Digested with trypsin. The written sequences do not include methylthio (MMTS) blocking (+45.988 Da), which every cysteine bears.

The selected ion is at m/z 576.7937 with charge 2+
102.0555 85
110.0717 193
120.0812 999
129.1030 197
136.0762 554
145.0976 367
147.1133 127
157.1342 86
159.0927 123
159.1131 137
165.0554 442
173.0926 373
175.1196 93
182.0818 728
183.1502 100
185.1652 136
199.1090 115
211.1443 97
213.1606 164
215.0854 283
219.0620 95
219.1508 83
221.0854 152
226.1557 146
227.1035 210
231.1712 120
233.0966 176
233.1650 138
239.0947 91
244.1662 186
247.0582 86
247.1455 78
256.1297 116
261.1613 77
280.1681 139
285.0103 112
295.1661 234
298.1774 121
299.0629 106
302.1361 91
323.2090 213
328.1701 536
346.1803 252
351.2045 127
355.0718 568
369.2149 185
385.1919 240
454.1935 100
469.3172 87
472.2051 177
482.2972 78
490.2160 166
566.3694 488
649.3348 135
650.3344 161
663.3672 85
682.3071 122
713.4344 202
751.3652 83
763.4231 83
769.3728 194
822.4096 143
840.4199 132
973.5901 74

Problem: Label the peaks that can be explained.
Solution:
182.0818	y1
295.1661	y2
663.3672	y6
173.0926	b2
302.1361	b3
490.2160	b5
472.2051	b5-H2O
769.3728	b8-H2O
840.4199	b9-H2O
145.0976	a2
280.1681	int. PLS-H2O
298.1774	int. PLS
369.2149	int. PLSA
482.2972	int. PLSAL
102.0555	immonium E
136.0762	immonium Y

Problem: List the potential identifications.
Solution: {"TAESTPLSALY": 0.99}

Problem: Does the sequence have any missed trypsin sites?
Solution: None were missed.

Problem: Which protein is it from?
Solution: Potassium-activated aldehyde dehydrogenase, mitochondrial (ALD4, P46367), residues 216 to 226.

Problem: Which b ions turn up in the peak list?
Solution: b2, b3 and b5.